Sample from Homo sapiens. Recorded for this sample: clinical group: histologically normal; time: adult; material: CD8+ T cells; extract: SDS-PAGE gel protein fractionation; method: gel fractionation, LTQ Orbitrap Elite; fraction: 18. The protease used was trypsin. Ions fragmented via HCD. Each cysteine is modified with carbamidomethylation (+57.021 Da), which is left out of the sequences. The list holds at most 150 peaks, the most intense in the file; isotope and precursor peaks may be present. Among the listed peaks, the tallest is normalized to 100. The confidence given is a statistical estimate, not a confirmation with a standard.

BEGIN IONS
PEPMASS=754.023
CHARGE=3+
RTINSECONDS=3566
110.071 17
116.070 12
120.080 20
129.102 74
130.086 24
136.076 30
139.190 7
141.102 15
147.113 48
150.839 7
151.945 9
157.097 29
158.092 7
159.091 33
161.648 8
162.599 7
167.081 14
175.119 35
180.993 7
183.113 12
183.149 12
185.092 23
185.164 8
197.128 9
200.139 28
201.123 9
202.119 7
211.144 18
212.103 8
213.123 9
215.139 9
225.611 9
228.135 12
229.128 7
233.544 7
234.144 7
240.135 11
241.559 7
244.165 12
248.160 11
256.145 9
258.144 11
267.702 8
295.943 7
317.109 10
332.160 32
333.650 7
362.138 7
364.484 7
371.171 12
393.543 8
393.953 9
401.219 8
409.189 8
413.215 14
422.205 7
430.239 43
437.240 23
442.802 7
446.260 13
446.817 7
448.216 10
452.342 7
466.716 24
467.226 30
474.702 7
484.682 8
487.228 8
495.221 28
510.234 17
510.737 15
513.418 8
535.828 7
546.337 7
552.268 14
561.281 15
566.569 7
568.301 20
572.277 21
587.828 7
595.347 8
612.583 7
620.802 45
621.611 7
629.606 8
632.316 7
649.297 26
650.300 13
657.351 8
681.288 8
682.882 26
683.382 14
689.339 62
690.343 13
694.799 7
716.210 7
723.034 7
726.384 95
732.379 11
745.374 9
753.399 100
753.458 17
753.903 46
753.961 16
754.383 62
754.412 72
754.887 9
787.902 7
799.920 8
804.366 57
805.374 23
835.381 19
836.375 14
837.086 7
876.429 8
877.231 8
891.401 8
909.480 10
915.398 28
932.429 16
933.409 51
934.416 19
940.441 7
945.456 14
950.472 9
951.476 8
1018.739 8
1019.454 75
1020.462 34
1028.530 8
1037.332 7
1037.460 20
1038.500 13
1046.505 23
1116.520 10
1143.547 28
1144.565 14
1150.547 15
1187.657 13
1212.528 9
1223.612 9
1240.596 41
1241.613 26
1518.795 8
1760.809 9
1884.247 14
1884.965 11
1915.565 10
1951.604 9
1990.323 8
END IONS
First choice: [+42.0106]-SPWSNKYDPPLEDGAMPSAR (confidence 65%); else SPWSNK[+42.0106]YDPPLEDGAMPSAR (confidence 20%)
What each peak is (best match):
- Imm-Y, 136.076
- y1-NH3, 158.092
- Imm-W, 159.091
- y1, 175.119
- y2-NH3, 229.128
- internal PWS, 371.171
- y4-NH3, 413.215
- y4, 430.239
- internal PPLE, 437.240
- internal PPLED, 552.268
- y5, 561.281
- y11^2+, 572.277
- y12^2+, 620.802
- y6, 632.316
- y7, 689.339
- y7 iso1, 690.343
- y8, 804.366
- y8 iso1, 805.374
- y9-H2O, 915.398
- y9, 933.409
- y9 iso1, 934.416
- y11, 1143.547
- y12, 1240.596
- y16, 1760.809